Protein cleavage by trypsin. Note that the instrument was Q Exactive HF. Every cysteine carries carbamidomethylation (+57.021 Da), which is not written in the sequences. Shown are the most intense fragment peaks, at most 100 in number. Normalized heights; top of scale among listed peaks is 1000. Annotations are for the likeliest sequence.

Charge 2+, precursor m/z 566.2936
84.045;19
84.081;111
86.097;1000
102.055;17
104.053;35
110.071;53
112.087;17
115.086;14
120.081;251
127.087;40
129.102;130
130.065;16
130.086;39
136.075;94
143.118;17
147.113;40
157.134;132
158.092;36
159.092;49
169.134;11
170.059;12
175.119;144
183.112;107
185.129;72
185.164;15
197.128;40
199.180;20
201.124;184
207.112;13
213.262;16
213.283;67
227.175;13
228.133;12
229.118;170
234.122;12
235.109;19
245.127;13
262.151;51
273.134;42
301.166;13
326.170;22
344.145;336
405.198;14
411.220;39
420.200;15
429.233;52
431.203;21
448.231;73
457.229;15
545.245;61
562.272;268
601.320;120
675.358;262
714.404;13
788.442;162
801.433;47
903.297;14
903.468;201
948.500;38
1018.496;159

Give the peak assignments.
86.097 is immonium L/I, 112.087 is immonium R-NH3, 158.092 is y1-NH3, 159.092 is immonium W, 175.119 is y1, 199.180 is int. LI-CO, 201.124 is a2, 227.175 is int. LI, 228.133 is int. IN, 229.118 is b2, 245.127 is y2-NH3, 262.151 is y2, 344.145 is b3, 429.233 is a4, 431.203 is y3-NH3, 448.231 is y3, 457.229 is b4, 545.245 is y4-NH3, 562.272 is y4, 675.358 is y5, 788.442 is y6, 903.468 is y7, 1018.496 is y8

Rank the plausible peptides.
- LDDLINWSR (0.99)